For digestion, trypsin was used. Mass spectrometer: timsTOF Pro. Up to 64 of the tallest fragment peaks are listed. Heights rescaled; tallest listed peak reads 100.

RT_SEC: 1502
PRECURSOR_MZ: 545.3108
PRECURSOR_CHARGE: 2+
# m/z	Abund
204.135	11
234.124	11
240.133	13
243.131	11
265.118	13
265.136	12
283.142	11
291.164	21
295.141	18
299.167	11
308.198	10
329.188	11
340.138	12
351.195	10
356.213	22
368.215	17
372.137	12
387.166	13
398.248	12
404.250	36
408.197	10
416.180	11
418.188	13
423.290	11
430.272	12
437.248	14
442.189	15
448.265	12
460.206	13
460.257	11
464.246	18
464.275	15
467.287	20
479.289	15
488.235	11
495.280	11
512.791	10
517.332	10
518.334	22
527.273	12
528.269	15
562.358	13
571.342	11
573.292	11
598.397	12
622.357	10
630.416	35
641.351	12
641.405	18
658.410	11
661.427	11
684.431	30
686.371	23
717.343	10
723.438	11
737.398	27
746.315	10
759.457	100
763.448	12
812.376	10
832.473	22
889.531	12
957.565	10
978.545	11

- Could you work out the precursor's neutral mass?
  Take the m/z, subtract 1.00728, multiply what remains by 2, and you get 1088.607 Da.

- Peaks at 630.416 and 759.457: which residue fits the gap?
  Gap of 129.041 observed, consistent with residue mass 129.043 for glutamate (E).

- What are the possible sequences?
  DSKELLLSGK
Estimated confidence: near certain, 99%

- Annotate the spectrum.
  y2 +GK = 204.135; y3 +S = 291.164; y4 +L = 404.250; y5 +L = 517.332; y6 +L = 630.416; y7 +E = 759.457; b4 = 460.206; b5 +L = 573.292; b6 +L = 686.371; y9-NH3 = 957.565; y9-NH3^2 = 479.289; b4-H2O = 442.189